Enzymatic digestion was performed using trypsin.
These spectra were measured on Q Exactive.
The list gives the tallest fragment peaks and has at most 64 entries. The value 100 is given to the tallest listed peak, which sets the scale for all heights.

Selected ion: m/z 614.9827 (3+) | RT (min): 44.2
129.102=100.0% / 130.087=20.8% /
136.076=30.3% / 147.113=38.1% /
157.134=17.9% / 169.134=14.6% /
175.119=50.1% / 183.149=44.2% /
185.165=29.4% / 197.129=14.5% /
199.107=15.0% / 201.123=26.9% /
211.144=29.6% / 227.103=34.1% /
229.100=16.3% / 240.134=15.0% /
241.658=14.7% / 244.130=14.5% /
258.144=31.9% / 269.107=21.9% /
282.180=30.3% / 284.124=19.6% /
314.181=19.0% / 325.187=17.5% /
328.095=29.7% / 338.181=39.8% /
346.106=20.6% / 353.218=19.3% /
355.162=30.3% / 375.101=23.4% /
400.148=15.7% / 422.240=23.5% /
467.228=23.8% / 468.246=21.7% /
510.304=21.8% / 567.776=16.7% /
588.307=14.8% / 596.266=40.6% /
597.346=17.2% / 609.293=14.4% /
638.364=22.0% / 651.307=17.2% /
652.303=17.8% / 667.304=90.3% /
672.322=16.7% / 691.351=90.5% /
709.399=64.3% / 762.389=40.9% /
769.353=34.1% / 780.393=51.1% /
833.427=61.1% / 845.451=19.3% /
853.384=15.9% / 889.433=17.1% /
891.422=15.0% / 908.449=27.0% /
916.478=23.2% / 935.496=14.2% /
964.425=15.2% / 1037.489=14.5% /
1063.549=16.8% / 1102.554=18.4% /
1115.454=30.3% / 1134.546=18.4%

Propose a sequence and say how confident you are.
- KGQPVQAPEQLAEEYR (prob. 0.99)

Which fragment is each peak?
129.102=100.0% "none" / 130.087=20.8% "none" /
136.076=30.3% "immonium Y" / 147.113=38.1% "none" /
157.134=17.9% "none" / 169.134=14.6% "none" /
175.119=50.1% "y1" / 183.149=44.2% "none" /
185.165=29.4% "none" / 197.129=14.5% "none" /
199.107=15.0% "none" / 201.123=26.9% "none" /
211.144=29.6% "none" / 227.103=34.1% "none" /
229.100=16.3% "none" / 240.134=15.0% "none" /
241.658=14.7% "none" / 244.130=14.5% "none" /
258.144=31.9% "none" / 269.107=21.9% "none" /
282.180=30.3% "none" / 284.124=19.6% "none" /
314.181=19.0% "b3" / 325.187=17.5% "int(QPV)" /
328.095=29.7% "none" / 338.181=39.8% "y2" /
346.106=20.6% "none" / 353.218=19.3% "none" /
355.162=30.3% "int(PEQ)" / 375.101=23.4% "none" /
400.148=15.7% "none" / 422.240=23.5% "none" /
467.228=23.8% "y3" / 468.246=21.7% "b9²⁺" /
510.304=21.8% "b5" / 567.776=16.7% "y9²⁺" /
588.307=14.8% "none" / 596.266=40.6% "y4" /
597.346=17.2% "none" / 609.293=14.4% "none" /
638.364=22.0% "b6" / 651.307=17.2% "none" /
652.303=17.8% "none" / 667.304=90.3% "y5" /
672.322=16.7% "none" / 691.351=90.5% "none" /
709.399=64.3% "b7" / 762.389=40.9% "y6-H2O" /
769.353=34.1% "none" / 780.393=51.1% "y6" /
833.427=61.1% "none" / 845.451=19.3% "none" /
853.384=15.9% "none" / 889.433=17.1% "none" /
891.422=15.0% "y7-NH3" / 908.449=27.0% "y7" /
916.478=23.2% "none" / 935.496=14.2% "b9" /
964.425=15.2% "none" / 1037.489=14.5% "y8" /
1063.549=16.8% "b10" / 1102.554=18.4% "none" /
1115.454=30.3% "none" / 1134.546=18.4% "y9"

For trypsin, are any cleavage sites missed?
The sequence shows 1: after K1.

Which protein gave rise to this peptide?
Conserved domain protein (MXAN_2357, Q1D9U6), residues 179 to 194.

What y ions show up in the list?
y1, y2, y3, y4, y5, y6, y7, y8 and y9.

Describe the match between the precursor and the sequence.
A theoretical m/z of 614.9830 puts the error at -0.5 ppm.